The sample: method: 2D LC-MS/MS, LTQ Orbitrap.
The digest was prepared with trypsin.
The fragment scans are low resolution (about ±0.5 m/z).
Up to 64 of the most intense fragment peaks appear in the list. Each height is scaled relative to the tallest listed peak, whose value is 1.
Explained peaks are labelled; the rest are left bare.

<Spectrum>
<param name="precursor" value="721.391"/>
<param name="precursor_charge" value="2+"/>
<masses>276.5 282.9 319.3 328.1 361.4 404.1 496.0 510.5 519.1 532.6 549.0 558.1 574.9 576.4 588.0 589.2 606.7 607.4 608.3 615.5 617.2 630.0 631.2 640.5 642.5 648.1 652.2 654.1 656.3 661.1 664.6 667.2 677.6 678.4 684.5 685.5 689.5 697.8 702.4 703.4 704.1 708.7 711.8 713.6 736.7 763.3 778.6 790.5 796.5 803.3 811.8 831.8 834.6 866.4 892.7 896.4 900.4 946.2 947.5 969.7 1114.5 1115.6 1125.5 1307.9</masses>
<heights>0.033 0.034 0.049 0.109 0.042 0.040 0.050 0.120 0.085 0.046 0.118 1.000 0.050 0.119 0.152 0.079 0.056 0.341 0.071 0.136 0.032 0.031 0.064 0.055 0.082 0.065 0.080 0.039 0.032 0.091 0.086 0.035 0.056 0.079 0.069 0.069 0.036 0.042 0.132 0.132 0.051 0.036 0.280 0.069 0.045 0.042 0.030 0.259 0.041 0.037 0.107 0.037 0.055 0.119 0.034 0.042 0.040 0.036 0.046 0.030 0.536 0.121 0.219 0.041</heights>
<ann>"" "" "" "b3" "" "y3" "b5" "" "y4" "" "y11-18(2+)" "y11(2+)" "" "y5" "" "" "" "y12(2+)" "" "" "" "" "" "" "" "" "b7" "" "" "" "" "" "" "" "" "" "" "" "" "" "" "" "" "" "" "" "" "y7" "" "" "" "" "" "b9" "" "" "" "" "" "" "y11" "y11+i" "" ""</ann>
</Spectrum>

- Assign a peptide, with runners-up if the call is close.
  - DIVPAGVLTGDQTR - secure, 99%

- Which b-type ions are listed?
  b3, b5, b7 and b9.

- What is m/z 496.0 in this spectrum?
  m/z 496.0 is b5: the first 5 residues (DIVPA), charge 1+.

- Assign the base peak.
  That's y11(2+) at m/z 558.1, in other words the last 11 residues (PAGVLTGDQTR), charge 2+.